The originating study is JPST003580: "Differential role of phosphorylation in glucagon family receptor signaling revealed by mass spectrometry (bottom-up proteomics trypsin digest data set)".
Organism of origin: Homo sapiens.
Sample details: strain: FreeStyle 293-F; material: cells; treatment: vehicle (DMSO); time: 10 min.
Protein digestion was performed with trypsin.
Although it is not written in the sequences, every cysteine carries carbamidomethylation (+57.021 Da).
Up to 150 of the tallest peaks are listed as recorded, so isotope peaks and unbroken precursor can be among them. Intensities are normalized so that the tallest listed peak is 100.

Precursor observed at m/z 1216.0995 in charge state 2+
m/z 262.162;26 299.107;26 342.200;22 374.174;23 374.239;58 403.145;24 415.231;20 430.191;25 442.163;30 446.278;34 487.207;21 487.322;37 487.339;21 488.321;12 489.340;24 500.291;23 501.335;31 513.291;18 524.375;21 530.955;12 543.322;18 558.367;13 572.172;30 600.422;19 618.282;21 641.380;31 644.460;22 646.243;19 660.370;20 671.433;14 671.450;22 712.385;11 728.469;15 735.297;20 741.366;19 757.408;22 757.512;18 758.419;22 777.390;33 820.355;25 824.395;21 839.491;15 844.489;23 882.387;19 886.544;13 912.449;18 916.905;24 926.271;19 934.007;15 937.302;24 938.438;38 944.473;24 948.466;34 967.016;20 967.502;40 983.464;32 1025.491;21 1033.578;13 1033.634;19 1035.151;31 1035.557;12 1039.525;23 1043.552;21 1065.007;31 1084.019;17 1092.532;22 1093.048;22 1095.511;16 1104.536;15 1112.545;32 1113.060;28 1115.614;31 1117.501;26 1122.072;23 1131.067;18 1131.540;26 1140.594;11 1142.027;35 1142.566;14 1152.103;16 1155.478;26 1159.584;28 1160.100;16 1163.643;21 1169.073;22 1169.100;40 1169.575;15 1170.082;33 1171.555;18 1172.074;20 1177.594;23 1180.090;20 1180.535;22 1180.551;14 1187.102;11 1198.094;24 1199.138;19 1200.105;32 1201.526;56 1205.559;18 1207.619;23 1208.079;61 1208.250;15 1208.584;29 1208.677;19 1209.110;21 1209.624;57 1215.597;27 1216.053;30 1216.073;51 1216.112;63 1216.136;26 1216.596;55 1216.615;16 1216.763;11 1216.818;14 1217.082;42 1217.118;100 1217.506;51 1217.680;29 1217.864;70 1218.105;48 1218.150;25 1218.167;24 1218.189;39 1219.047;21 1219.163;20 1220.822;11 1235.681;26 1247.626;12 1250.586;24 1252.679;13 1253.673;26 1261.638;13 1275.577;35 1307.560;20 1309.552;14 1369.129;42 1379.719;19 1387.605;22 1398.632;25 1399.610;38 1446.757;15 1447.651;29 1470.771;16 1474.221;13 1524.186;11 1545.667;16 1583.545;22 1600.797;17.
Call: LFLIIANTM(ox)AFQNDVYEWAR
Match probability: 90%
PTMs: oxidation on M9
Formula: C113H167N27O31S
Calculated monoisotopic mass: 2430.2042 Da
Share of listed intensity explained: 11%
Backbone bonds with an ion: 10 of 19
Organism: Homo sapiens
Residues the ladder does not order: F2-L3, N7-T8, A10-F11, D14-R20
Peak annotations:
- 1216.112: precursor^2+
- 374.239: b3
- 938.438: y7
- 487.322: b4
- 1159.584: y19^2+
- 1398.632: y11
- 1207.619: precursor-NH3^2+
- 671.450: b6
- 1180.535: y9
- 600.422: b5
- 1379.719: b12
- 1545.667: y12
- 1216.615: precursor^2+ iso1
- 886.544: b8
- 1033.578: b9
- 488.321: b4 iso1